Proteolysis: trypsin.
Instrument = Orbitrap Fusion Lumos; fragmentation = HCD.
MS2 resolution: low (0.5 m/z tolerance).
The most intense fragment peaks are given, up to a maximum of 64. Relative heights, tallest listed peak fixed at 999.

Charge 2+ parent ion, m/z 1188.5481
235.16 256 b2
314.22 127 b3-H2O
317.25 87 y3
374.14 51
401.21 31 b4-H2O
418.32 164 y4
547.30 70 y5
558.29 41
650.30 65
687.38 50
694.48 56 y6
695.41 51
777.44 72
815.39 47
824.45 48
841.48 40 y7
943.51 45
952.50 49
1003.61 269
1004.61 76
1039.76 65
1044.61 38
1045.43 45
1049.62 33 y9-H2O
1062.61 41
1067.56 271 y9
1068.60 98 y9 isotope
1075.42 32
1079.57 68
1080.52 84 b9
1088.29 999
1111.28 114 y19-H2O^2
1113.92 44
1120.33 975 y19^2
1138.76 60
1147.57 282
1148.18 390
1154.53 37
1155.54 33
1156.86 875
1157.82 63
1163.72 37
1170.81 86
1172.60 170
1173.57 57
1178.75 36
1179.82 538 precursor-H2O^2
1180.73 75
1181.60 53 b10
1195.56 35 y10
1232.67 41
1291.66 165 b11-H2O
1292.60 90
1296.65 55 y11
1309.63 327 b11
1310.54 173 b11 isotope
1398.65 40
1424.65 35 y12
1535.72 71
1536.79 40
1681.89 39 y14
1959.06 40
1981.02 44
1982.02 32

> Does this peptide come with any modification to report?
Affirmative: oxidation on M14.

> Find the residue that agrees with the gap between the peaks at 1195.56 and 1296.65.
The distance between the peaks is 101.09, which fits the residue mass of threonine (T), 101.05.

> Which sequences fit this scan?
HPPSFEEQQTQPEM[Oxidation]FETGIK
Posterior probability: 99%

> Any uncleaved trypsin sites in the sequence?
Count: 0.

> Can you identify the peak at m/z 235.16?
The signal at m/z 235.16 is annotated b2: the first 2 residues (HP), charge 1+.

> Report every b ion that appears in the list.
b2, b9, b10 and b11.

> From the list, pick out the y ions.
y3, y4, y5, y6, y7, y9, y10, y11, y12, y14 and y19.